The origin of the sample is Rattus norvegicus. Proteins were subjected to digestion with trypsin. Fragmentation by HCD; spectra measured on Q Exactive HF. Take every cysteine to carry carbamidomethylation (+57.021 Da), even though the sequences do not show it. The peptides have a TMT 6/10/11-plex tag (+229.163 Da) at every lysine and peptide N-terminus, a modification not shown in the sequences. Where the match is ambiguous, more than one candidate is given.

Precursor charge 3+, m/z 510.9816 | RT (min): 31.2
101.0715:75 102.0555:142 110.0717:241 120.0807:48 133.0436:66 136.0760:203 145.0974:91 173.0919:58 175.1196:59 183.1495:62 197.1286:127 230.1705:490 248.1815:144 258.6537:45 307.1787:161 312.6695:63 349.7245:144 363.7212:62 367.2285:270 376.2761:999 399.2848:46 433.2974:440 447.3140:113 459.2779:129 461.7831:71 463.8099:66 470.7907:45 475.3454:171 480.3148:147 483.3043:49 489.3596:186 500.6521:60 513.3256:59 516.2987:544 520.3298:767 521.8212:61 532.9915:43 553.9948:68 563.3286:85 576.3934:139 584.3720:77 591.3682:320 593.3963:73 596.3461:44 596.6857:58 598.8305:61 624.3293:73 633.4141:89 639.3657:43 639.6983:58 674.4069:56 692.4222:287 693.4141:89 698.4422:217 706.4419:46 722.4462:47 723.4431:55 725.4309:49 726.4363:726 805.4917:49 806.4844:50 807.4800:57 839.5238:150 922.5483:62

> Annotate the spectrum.
- 376.28: y1 +K
- 433.30: y2 +G
- 520.33: y3 +S
- 591.37: y4 +A
- 692.42: y5 +T
- 805.49: y6 +L
- 459.28: b2 +TQ
- 516.30: b3 +G
- 726.44: b5 +PI
- 839.52: b6 +L
- 674.41: y5-H2O
- 698.44: a5
- 145.10: int TA-CO
- 173.09: int TA
- 101.07: immonium Q
- 230.17: cleaved tag

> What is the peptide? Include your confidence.
TQGPILTASGK
Assignment confidence: 99%
Likely co-fragmented peptide: HILETESLK, charge 3, m/z 509.98; its peaks: b2 480.31, y2 489.36, y3 576.39, b3 593.40, b4 722.45, y5 806.48